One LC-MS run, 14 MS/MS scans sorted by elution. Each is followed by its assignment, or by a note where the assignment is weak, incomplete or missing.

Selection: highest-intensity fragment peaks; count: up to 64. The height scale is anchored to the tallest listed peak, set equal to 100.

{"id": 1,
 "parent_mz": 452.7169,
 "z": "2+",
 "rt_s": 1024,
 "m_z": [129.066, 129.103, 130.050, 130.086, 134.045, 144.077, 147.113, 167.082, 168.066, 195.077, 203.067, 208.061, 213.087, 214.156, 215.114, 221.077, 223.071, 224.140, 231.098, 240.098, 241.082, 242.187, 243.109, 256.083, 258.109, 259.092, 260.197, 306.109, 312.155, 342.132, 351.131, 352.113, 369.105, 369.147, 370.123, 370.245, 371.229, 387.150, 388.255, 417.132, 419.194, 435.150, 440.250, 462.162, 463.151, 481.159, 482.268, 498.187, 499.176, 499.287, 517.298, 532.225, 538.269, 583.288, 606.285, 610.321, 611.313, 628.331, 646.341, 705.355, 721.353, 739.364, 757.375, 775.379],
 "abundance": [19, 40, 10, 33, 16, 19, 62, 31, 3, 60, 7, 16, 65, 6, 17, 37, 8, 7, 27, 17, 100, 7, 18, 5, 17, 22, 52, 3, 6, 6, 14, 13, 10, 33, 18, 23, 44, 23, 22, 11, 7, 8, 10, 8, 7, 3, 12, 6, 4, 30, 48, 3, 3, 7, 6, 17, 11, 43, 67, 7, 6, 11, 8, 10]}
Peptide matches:
1. EEEEQLK, probability 99%
Modified residues: none; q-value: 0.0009; Order taken from the database: none
Peaks accounted for:
| m/z | ion |
|---|---|
| 147.113 | y1 +K |
| 260.197 | y2 +L |
| 388.255 | y3 +Q |
| 517.298 | y4 +E |
| 646.341 | y5 +E |
| 775.379 | y6 +E |
| 259.092 | b2 +EE |
| 129.103 | y1-H2O |
| 130.086 | y1-NH3 |
| 242.187 | y2-H2O |
| 370.245 | y3-H2O |
| 371.229 | y3-NH3 |
| 499.287 | y4-H2O |
| 628.331 | y5-H2O |
| 757.375 | y6-H2O |
| 241.082 | b2-H2O |
| 370.123 | b3-H2O |
| 231.098 | a2 |
| 240.098 | int(EQ-H2O) |
| 258.109 | int(EQ) |
| 387.150 | int(EEQ) |

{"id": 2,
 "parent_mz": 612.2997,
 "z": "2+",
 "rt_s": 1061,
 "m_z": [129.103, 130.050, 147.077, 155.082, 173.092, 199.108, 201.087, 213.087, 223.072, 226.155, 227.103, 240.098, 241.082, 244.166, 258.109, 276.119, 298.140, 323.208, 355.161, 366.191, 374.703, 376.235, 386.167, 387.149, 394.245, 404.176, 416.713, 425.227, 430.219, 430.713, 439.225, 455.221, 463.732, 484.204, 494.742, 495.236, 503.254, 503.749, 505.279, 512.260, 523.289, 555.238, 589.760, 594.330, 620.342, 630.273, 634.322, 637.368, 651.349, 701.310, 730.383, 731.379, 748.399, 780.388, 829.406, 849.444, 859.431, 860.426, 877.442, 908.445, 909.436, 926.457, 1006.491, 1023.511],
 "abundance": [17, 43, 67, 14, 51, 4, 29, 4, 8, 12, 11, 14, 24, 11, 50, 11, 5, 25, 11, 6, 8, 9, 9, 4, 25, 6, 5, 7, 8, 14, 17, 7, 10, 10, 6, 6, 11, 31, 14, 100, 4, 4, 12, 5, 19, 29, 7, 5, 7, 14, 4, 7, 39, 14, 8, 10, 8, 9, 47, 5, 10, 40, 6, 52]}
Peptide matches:
1. AEPPKAPEQEQ, probability 99%
Modified residues: none; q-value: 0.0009; Protein: Brain acid soluble protein 1 (BASP1, P80723); Organism: Homo sapiens; Order taken from the database: A1-E2, P7-E8
Peaks accounted for:
| m/z | ion |
|---|---|
| 147.077 | y1 +Q |
| 276.119 | y2 +E |
| 404.176 | y3 +Q |
| 630.273 | y5 +PE |
| 701.310 | y6 +A |
| 829.406 | y7 +K |
| 926.457 | y8 +P |
| 463.732 | y8²⁺ |
| 1023.511 | y9 +P |
| 512.260 | y9²⁺ |
| 201.087 | b2 +AE |
| 298.140 | b3 +P |
| 523.289 | b5 +PK |
| 594.330 | b6 +A |
| 130.050 | y1-NH3 |
| 258.109 | y2-H2O |
| 386.167 | y3-H2O |
| 387.149 | y3-NH3 |
| 908.445 | y8-H2O |
| 909.436 | y8-NH3 |
| 455.221 | y8-NH3²⁺ |
| 1006.491 | y9-NH3 |
| 503.254 | y9-H2O²⁺ |
| 503.749 | y9-NH3²⁺ |
| 505.279 | b5-H2O |
| 173.092 | a2 |
| 199.108 | int(EP-CO) |
| 226.155 | int(PK) |
| 227.103 | int(EP) |
| 323.208 | int(PPK) |
| 355.161 | int(PEQ) |
| 394.245 | int(PPKA) |
| 484.204 | int(PEQE) |
| 620.342 | int(PPKAPE) |
| 651.349 | int(PKAPEQ) |

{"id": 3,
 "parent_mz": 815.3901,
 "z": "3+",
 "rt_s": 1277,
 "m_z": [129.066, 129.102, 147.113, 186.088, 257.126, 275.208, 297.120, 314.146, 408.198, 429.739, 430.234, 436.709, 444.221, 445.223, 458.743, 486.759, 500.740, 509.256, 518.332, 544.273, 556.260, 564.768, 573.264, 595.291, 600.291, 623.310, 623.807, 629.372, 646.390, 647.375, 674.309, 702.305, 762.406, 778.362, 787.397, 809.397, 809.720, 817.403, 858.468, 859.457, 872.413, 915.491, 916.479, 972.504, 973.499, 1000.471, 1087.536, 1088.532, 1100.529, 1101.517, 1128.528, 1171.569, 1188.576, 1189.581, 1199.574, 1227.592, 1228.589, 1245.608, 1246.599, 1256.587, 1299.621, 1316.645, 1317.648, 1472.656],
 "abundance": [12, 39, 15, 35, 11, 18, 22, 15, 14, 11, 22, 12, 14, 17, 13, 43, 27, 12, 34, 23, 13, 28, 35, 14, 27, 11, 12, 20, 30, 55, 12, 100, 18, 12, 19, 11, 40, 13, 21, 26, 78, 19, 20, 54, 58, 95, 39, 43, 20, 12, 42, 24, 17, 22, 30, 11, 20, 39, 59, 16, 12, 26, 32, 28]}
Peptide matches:
1. SREAEELGQQAGTN[Deamidated]GGPDQGSVKK, probability 98%
Modified residues: deamidation on N14; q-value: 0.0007; Protein: Gap junction alpha-8 protein (GJA8, P48165); Organism: Homo sapiens; Order taken from the database: S1-A4, P17-D18, G20-V22
Peaks accounted for:
| m/z | ion |
|---|---|
| 147.113 | y1 +K |
| 275.208 | y2 +K |
| 518.332 | y5 +GSV |
| 646.390 | y6 +Q |
| 858.468 | y8 +PD |
| 429.739 | y8²⁺ |
| 915.491 | y9 +G |
| 972.504 | y10 +G |
| 486.759 | y10²⁺ |
| 1087.536 | y11 +N[Deamidated] |
| 544.273 | y11²⁺ |
| 1188.576 | y12 +T |
| 1245.608 | y13 +G |
| 623.310 | y13²⁺ |
| 1316.645 | y14 +A |
| 444.221 | b4 |
| 573.264 | b5 +E |
| 702.305 | b6 +E |
| 408.198 | b7²⁺ +L |
| 872.413 | b8 +G |
| 436.709 | b8²⁺ |
| 1000.471 | b9 +Q |
| 500.740 | b9²⁺ |
| 1128.528 | b10 +Q |
| 564.768 | b10²⁺ |
| 1199.574 | b11 +A |
| 600.291 | b11²⁺ |
| 1256.587 | b12 +G |
| 1472.656 | b14 +TN[Deamidated] |
| 129.102 | y1-H2O |
| 1171.569 | y12-NH3 |
| 1227.592 | y13-H2O |
| 1228.589 | y13-NH3 |
| 1299.621 | y14-NH3 |
| 556.260 | b10-NH3²⁺ |
| 674.309 | a6 |
| 1100.529 | a10 |
| 809.397 | precursor-H2O³⁺ |
| 809.720 | precursor-NH3³⁺ |
| 129.066 | int(AG) |
| 186.088 | int(GQ) |
| 257.126 | int(QQ) |
| 314.146 | int(GQQ) |
| 623.807 | y13²⁺ isotope |
| 973.499 | y10 isotope |
| 1088.532 | y11 isotope |
| 1189.581 | y12 isotope |
| 1317.648 | y14 isotope |

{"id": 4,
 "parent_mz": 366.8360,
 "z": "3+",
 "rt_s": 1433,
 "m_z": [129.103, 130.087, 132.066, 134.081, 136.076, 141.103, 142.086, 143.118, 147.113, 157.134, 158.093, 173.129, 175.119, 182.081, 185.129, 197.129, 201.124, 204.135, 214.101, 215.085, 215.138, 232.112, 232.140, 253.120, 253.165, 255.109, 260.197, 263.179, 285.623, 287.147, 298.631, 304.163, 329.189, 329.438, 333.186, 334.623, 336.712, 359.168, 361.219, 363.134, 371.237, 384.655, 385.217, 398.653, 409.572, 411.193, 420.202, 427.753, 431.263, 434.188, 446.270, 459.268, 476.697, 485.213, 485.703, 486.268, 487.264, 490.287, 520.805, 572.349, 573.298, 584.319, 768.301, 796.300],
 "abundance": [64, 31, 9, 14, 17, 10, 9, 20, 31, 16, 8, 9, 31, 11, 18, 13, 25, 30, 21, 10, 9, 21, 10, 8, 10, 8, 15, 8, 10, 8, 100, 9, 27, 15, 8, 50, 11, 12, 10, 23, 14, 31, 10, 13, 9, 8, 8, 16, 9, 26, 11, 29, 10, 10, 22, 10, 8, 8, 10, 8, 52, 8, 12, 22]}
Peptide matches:
1. C[Carbamidomethyl]VVVGDGAVGK with a calcium ion in place of two protons (+37.947 Da) (unlocalised), probability 90%
Peaks accounted for:
| m/z | ion |
|---|---|
| 147.113 | y1 +K |
| 204.135 | y2 +G |
| 431.263 | y5 +GAV |
| 420.202 | y9²⁺ |
| 796.300 | b8 |
| 129.103 | y1-H2O |
| 130.087 | y1-NH3 |
| 411.193 | y9-H2O²⁺ |
| 232.112 | a2 |
| 768.301 | a8 |

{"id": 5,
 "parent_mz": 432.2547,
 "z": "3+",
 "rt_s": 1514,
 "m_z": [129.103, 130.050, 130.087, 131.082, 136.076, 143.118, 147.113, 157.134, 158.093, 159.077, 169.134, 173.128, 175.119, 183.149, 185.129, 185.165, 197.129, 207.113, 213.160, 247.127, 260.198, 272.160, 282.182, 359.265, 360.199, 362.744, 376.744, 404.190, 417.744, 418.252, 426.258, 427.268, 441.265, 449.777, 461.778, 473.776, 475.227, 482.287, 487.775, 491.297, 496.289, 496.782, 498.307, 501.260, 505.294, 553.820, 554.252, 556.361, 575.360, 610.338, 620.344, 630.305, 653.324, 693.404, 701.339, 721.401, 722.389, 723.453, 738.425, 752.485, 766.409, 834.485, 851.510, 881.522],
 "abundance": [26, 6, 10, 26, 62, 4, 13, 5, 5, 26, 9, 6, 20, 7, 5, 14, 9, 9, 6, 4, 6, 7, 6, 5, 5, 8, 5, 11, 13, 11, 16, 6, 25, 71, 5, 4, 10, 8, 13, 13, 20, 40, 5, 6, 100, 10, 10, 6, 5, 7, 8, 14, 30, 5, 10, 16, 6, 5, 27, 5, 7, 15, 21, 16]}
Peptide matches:
1. SALKRPVEQPLG, probability 99%
Modified residues: none; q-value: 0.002; Protein: Gap junction alpha-8 protein (GJA8, P48165); Organism: Homo sapiens; Order taken from the database: S1-A2, K4-R5, P6-V7, L11-G12
Peaks accounted for:
| m/z | ion |
|---|---|
| 159.077 | b2 +SA |
| 272.160 | b3 +L |
| 556.361 | b5 +KR |
| 752.485 | b7 +PV |
| 376.744 | b7²⁺ |
| 881.522 | b8 +E |
| 441.265 | b8²⁺ |
| 505.294 | b9²⁺ +Q |
| 553.820 | b10²⁺ +P |
| 496.289 | b9-H2O²⁺ |
| 496.782 | b9-NH3²⁺ |
| 131.082 | a2 |

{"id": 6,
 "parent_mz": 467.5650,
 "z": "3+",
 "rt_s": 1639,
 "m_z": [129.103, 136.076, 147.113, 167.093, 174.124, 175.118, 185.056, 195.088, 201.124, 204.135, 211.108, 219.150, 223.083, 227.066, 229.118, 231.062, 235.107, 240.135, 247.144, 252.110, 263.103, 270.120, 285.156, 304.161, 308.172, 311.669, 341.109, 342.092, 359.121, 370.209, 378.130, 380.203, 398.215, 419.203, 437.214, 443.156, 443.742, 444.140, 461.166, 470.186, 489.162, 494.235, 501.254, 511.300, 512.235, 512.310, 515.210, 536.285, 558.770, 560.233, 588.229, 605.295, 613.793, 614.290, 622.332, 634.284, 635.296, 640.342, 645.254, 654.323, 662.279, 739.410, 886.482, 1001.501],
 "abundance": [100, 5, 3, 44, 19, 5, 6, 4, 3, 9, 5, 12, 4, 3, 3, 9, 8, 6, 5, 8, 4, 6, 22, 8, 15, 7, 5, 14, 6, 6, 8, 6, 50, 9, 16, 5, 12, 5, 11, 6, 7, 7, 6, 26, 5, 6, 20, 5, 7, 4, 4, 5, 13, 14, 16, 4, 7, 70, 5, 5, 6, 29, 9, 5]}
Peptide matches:
1. [Carbamidomethyl]-TM[Oxidation]ENLVELHNK, probability 65%
2. another sequence or form, probability 35%
Peaks accounted for:
| m/z | ion |
|---|---|
| 147.113 | y1 +K |
| 398.215 | y3 +HN |
| 511.300 | y4 +L |
| 640.342 | y5 +E |
| 739.410 | y6 +V |
| 370.209 | y6²⁺ |
| 662.279 | b5 |
| 129.103 | y1-H2O |
| 380.203 | y3-H2O |
| 622.332 | y5-H2O |
| 311.669 | y5-H2O²⁺ |
| 645.254 | b5-NH3 |
| 634.284 | a5 |
| 494.235 | int(ELHN) |

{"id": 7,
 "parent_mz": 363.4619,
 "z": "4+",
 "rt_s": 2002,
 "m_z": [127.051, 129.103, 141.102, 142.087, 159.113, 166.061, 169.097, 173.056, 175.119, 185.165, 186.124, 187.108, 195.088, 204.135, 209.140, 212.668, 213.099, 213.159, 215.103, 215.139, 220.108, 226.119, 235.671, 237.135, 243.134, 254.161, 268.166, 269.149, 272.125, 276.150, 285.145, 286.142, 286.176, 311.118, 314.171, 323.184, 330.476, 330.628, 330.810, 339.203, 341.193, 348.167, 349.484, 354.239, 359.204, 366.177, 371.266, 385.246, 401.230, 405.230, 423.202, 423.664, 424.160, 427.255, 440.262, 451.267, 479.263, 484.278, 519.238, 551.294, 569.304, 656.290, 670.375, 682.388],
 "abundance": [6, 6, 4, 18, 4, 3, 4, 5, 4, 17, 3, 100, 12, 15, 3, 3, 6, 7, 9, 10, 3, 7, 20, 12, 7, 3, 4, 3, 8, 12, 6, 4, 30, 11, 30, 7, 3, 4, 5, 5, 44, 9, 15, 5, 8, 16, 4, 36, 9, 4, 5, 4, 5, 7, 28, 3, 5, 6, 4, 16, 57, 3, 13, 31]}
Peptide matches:
1. VK[Carboxymethyl]VLGDVIEVHGK, probability 70%
2. another sequence or form, probability 30%
Peaks accounted for:
| m/z | ion |
|---|---|
| 204.135 | y2 +GK |
| 341.193 | y3 +H |
| 440.262 | y4 +V |
| 569.304 | y5 +E |
| 682.388 | y6 +I |
| 286.176 | b2 +VK[Carboxymethyl] |
| 385.246 | b3 +V |
| 670.375 | b6 +LGD |
| 129.103 | y1-H2O |
| 186.124 | y2-H2O |
| 187.108 | y2-NH3 |
| 323.184 | y3-H2O |
| 551.294 | y5-H2O |
| 276.150 | y5-H2O²⁺ |
| 268.166 | b2-H2O |
| 269.149 | b2-NH3 |
| 359.204 | precursor-NH3⁴⁺ |
| 484.278 | precursor³⁺ |
| 173.056 | int(GD) |
| 185.165 | int(VL-CO) |
| 195.088 | int(HG) |
| 209.140 | int(VH-CO) |
| 213.159 | int(VL) |
| 215.103 | int(DV) |
| 215.139 | int(IE-CO) |
| 237.135 | int(VH) |
| 243.134 | int(IE) |
| 272.125 | int(GDV) |
| 286.142 | int(LGD) |
| 348.167 | int(EVH-H2O) |
| 366.177 | int(EVH) |
| 423.202 | int(EVHG) |
| 479.263 | int(IEVH) |

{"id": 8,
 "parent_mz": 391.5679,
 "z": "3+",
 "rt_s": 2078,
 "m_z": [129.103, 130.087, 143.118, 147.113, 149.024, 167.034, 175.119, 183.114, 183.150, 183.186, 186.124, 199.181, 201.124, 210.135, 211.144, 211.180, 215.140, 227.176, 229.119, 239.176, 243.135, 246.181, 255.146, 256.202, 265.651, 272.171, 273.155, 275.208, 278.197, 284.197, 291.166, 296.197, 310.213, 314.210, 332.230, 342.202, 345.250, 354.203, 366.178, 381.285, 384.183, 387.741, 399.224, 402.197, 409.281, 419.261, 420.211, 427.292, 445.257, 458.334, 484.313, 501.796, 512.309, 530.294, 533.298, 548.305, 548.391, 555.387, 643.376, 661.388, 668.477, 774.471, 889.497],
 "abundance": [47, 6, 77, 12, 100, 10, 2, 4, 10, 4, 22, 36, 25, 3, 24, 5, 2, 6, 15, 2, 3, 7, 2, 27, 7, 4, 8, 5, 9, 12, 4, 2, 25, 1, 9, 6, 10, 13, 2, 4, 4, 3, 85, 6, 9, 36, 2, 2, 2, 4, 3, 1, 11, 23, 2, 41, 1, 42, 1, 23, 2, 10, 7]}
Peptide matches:
1. [Carbamidomethyl]-ILDLIESGKK, probability 85%
2. another sequence or form, probability 15%
Modified residues: carbamidomethylation on the N-terminus; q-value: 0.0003; Protein: Aldehyde dehydrogenase 1A1 (ALDH1A1, P00352); Organism: Homo sapiens; Order taken from the database: none
Peaks accounted for:
| m/z | ion |
|---|---|
| 147.113 | y1 +K |
| 275.208 | y2 +K |
| 332.230 | y3 +G |
| 419.261 | y4 +S |
| 210.135 | y4²⁺ |
| 548.305 | y5 +E |
| 661.388 | y6 +I |
| 774.471 | y7 +L |
| 387.741 | y7²⁺ |
| 889.497 | y8 +D |
| 445.257 | y8²⁺ |
| 501.796 | y9²⁺ +L |
| 284.197 | b2 +[Carbamidomethyl]-IL |
| 399.224 | b3 +D |
| 512.309 | b4 +L |
| 129.103 | y1-H2O |
| 130.087 | y1-NH3 |
| 530.294 | y5-H2O |
| 265.651 | y5-H2O²⁺ |
| 643.376 | y6-H2O |
| 143.118 | a1 |
| 256.202 | a2 |
| 484.313 | a4 |
| 186.124 | int(GK) |
| 199.181 | int(LI-CO) |
| 201.124 | int(LD-CO) |
| 215.140 | int(IE-CO) |
| 227.176 | int(LI) |
| 229.119 | int(LD) |
| 243.135 | int(IE) |
| 255.146 | int(SGK-H2O) |
| 273.155 | int(SGK) |
| 342.202 | int(LDL) |
| 402.197 | int(ESGK) |

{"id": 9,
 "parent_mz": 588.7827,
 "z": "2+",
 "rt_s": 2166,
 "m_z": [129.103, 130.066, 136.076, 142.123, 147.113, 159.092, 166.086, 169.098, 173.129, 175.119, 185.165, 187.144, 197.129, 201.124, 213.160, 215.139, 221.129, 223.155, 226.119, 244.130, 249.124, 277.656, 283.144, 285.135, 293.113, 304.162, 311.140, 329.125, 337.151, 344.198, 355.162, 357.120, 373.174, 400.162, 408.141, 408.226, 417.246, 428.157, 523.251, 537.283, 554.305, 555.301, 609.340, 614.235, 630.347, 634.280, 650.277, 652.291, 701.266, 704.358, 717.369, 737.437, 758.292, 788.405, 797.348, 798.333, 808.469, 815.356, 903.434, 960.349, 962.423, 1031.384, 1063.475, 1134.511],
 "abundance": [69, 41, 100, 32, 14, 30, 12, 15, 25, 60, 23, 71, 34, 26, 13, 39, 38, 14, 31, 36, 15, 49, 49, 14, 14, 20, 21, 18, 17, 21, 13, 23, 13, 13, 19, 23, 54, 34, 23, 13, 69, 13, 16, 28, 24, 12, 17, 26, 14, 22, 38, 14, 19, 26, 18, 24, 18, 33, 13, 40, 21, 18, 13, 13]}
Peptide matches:
1. ITFYEDKNF, probability 99%
Modified residues: none; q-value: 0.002; Protein: Gamma-crystallin S (CRYGS, P22914); Organism: Homo sapiens; Order taken from the database: K7-N8
Peaks accounted for:
| m/z | ion |
|---|---|
| 166.086 | y1 +F |
| 408.226 | y3 +KN |
| 523.251 | y4 +D |
| 652.291 | y5 +E |
| 815.356 | y6 +Y |
| 962.423 | y7 +F |
| 1063.475 | y8 +T |
| 215.139 | b2 +IT |
| 634.280 | y5-H2O |
| 797.348 | y6-H2O |
| 798.333 | y6-NH3 |
| 197.129 | b2-H2O |
| 344.198 | b3-H2O |
| 187.144 | a2 |
| 355.162 | int(EDK-H2O) |
| 373.174 | int(EDK) |
| 408.141 | int(YED) |
| 136.076 | immonium Y |

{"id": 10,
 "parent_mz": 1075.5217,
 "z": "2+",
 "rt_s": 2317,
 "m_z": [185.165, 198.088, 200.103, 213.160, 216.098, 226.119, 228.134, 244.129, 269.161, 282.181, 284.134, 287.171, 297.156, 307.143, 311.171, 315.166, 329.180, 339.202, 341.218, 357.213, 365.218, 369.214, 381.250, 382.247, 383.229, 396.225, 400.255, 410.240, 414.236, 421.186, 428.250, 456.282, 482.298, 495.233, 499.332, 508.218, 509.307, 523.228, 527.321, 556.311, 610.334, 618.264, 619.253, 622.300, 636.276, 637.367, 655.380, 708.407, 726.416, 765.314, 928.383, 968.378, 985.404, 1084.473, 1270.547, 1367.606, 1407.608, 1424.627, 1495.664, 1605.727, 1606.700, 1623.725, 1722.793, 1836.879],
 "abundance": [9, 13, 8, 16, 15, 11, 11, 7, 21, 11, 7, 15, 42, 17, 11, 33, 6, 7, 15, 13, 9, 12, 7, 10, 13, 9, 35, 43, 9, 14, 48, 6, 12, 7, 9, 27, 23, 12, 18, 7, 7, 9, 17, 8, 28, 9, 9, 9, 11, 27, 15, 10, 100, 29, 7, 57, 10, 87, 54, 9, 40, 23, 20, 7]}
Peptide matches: none found

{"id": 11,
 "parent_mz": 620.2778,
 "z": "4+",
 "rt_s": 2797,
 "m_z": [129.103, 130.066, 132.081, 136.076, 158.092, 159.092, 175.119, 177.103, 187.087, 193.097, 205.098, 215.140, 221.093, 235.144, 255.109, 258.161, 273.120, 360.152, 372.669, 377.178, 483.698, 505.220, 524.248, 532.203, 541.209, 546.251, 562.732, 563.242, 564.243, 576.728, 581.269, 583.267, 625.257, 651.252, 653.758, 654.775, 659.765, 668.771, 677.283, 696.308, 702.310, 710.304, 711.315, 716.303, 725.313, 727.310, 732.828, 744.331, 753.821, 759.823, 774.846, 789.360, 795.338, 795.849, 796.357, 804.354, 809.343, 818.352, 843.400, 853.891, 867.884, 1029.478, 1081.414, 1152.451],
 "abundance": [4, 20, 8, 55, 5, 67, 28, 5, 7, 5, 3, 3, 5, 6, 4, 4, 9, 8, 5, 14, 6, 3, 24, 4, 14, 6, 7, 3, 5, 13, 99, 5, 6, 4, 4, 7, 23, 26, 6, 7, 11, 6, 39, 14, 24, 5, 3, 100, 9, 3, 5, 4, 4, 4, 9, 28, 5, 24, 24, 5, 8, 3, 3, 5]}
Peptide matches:
1. GNTIEIQGDDAPSLWVYGFSDR + a calcium ion in place of two protons (+37.947 Da) (site open), probability 40%
2. another sequence or form, probability 60%
Peaks accounted for:
| m/z | ion |
|---|---|
| 175.119 | y1 +R |
| 377.178 | y3 +SD |
| 524.248 | y4 +F |
| 581.269 | y5 +G |
| 744.331 | y6 +Y |
| 372.669 | y6²⁺ |
| 843.400 | y7 +V |
| 1029.478 | y8 +W |
| 273.120 | b3 +GNT |
| 1081.414 | b10 |
| 1152.451 | b11 +A |
| 158.092 | y1-NH3 |
| 360.152 | y3-NH3 |
| 564.243 | y5-NH3 |
| 727.310 | y6-NH3 |
| 255.109 | b3-H2O |
| 177.103 | int(GF-CO) |
| 193.097 | int(YG-CO) |
| 205.098 | int(GF) |
| 215.140 | int(TI) |
| 221.093 | int(YG) |
| 136.076 | immonium Y |
| 159.092 | immonium W |

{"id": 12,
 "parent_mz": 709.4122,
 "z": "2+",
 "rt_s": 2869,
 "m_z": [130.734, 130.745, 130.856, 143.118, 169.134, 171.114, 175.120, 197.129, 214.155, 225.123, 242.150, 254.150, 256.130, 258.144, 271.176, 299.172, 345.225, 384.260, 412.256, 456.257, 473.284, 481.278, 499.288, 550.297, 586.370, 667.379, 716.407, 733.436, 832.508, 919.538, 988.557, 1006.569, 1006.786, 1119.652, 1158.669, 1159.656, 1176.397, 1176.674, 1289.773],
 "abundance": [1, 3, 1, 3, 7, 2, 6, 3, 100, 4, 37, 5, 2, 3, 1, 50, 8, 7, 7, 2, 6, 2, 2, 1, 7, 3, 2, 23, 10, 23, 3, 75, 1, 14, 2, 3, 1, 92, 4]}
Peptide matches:
1. [Carbamidomethyl]-ALGISSVFLQGLR, probability 65%
2. another sequence or form, probability 35%
Peaks accounted for:
| m/z | ion |
|---|---|
| 175.120 | y1 +R |
| 345.225 | y3 +GL |
| 473.284 | y4 +Q |
| 586.370 | y5 +L |
| 733.436 | y6 +F |
| 832.508 | y7 +V |
| 919.538 | y8 +S |
| 1006.569 | y9 +S |
| 1119.652 | y10 +I |
| 1176.674 | y11 +G |
| 242.150 | b2 +[Carbamidomethyl]-AL |
| 299.172 | b3 +G |
| 412.256 | b4 +I |
| 499.288 | b5 +S |
| 456.257 | y4-NH3 |
| 716.407 | y6-NH3 |
| 988.557 | y9-H2O |
| 1158.669 | y11-H2O |
| 1159.656 | y11-NH3 |
| 481.278 | b5-H2O |
| 667.379 | b7-H2O |
| 214.155 | a2 |
| 271.176 | a3 |
| 384.260 | a4 |
| 143.118 | int(LG-CO) |
| 171.114 | int(LG) |
| 258.144 | int(GIS) |

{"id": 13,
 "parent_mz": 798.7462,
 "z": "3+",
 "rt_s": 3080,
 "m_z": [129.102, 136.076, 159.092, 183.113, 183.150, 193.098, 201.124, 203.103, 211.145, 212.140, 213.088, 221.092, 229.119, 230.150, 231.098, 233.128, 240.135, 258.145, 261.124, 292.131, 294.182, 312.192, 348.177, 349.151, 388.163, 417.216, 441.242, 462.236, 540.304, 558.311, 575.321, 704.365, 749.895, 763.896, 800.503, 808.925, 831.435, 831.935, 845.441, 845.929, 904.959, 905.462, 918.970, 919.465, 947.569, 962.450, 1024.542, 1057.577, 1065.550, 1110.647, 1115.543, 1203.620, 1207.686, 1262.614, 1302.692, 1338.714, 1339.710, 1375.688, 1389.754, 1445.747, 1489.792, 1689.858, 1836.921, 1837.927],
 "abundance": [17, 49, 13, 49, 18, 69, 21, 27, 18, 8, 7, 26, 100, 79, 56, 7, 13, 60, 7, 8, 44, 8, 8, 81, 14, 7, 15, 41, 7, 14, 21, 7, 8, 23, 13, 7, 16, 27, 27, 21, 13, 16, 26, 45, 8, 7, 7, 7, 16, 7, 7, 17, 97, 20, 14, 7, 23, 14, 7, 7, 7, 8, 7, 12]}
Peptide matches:
1. GYQLLEEEKIVSHYFPLTEV, probability 99%
Modified residues: none; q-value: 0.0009; Protein: Gap junction alpha-8 protein (GJA8, P48165); Organism: Homo sapiens; Order taken from the database: G1-Y2, K9-I10, S12-H13, P16-L17, T18-V20
Peaks accounted for:
| m/z | ion |
|---|---|
| 348.177 | y3 +TEV |
| 558.311 | y5 +PL |
| 845.929 | y14²⁺ |
| 221.092 | b2 +GY |
| 349.151 | b3 +Q |
| 462.236 | b4 +L |
| 575.321 | b5 +L |
| 704.365 | b6 +E |
| 962.450 | b8 +EE |
| 1203.620 | b10 +KI |
| 1302.692 | b11 +V |
| 763.896 | b13²⁺ +SH |
| 1689.858 | b14 +Y |
| 845.441 | b14²⁺ |
| 1836.921 | b15 +F |
| 918.970 | b15²⁺ |
| 229.119 | y2-H2O |
| 540.304 | y5-H2O |
| 1065.550 | b18-H2O²⁺ |
| 193.098 | a2 |
| 183.150 | int(PL-CO) |
| 203.103 | int(TE-CO) |
| 211.145 | int(PL) |
| 213.088 | int(TE-H2O) |
| 230.150 | int(EK-CO) |
| 231.098 | int(TE) |
| 240.135 | int(EK-H2O) |
| 258.145 | int(EK) |
| 292.131 | int(YQ) |
| 294.182 | int(PLT-H2O) |
| 312.192 | int(PLT) |
| 388.163 | int(SHY) |
| 136.076 | immonium Y |
| 919.465 | b15²⁺ isotope |
| 1837.927 | b15 isotope |

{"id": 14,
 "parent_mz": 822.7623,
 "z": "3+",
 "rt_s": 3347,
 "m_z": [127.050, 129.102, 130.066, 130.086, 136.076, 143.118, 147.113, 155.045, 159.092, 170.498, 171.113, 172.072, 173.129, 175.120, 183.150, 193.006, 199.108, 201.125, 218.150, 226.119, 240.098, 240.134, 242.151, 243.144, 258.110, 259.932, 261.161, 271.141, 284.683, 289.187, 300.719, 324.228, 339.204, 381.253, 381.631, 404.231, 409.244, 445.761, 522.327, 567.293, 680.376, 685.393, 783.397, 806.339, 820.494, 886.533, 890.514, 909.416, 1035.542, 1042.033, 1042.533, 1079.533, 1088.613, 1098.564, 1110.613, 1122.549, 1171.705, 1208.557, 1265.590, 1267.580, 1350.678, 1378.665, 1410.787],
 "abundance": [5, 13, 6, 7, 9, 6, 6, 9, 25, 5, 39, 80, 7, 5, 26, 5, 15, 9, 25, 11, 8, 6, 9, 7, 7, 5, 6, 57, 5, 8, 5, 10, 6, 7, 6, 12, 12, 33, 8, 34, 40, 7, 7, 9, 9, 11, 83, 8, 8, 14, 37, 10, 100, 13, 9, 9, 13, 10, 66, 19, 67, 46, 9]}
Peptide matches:
1. GNVLSLEC[Carbamidomethyl]IAEGLPTPIIYWAK + a sodium ion in place of a proton (+21.982 Da) (site open), probability 90%
Protein: Neuronal cell adhesion molecule (NRCAM, Q92823); Organism: Homo sapiens
Peaks accounted for:
| m/z | ion |
|---|---|
| 147.113 | y1 +K |
| 218.150 | y2 +A |
| 404.231 | y3 +W |
| 567.293 | y4 +Y |
| 680.376 | y5 +I |
| 890.514 | y7 +PI |
| 445.761 | y7²⁺ |
| 1088.613 | y9 +PT |
| 1042.033 | y18²⁺ |
| 1098.564 | y19²⁺ +L |
| 172.072 | b2 +GN |
| 271.141 | b3 +V |
| 1208.557 | b11 |
| 1265.590 | b12 +G |
| 1378.665 | b13 +L |
| 129.102 | y1-H2O |
| 130.086 | y1-NH3 |
| 201.125 | y2-NH3 |
| 155.045 | b2-NH3 |
| 243.144 | a3 |
| 1350.678 | a13 |
| 143.118 | int(GL-CO) |
| 171.113 | int(GL) |
| 199.108 | int(PT) |
| 240.098 | int(AEG-H2O) |
| 258.110 | int(AEG) |
| 324.228 | int(PII) |
| 409.244 | int(LPTP) |
| 522.327 | int(PTPII) |
| 685.393 | int(PTPIIY) |
| 136.076 | immonium Y |
| 159.092 | immonium W |

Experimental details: This sample is of Homo sapiens origin. The enzyme used for digestion was trypsin. Note that the data were acquired on Q Exactive with HCD fragmentation.